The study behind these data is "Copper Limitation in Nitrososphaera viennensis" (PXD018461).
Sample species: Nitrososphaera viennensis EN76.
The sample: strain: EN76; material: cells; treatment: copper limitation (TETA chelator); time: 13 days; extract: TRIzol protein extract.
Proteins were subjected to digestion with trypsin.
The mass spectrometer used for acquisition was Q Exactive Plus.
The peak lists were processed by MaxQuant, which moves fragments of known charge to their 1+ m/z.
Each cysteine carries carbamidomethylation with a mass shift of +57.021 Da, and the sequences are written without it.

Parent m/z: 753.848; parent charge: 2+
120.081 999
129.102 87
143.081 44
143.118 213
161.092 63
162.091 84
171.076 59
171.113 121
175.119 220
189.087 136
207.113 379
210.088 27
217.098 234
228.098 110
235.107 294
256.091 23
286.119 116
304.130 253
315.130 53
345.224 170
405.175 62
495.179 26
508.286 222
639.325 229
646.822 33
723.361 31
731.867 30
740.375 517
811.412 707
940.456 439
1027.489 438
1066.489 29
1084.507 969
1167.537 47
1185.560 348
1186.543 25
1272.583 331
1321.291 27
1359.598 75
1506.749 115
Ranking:
1. FSSTGSEATMYAVR, 99%
PTMs: none | Share of listed intensity explained: 89% | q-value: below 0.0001 | From protein: Glutamate-1-semialdehyde 2,1-aminomutase (hemL1, A0A060HG29) | Species: Nitrososphaera viennensis | Precursor neutral mass: 1505.681 Da | Residues the ladder does not order: F1-S2, A12-V13
Explained peaks: F immonium (120.081), y10 (1084.507), y7 (811.412), y6 (740.375), y8 (940.456), y9 (1027.489), a2 (207.113), y11 (1185.560), y12 (1272.583), b2 (235.107), b3-H2O (304.130), b2-H2O (217.098), y5 (639.325), y4 (508.286), y1 (175.119), AV-CO internal (143.118), y3 (345.224), ST internal (189.087), AV internal (171.113), ST-CO internal (161.092), b4-H2O (405.175), ST-H2O internal (171.076), y11-H2O (1167.537), y10-H2O (1066.489)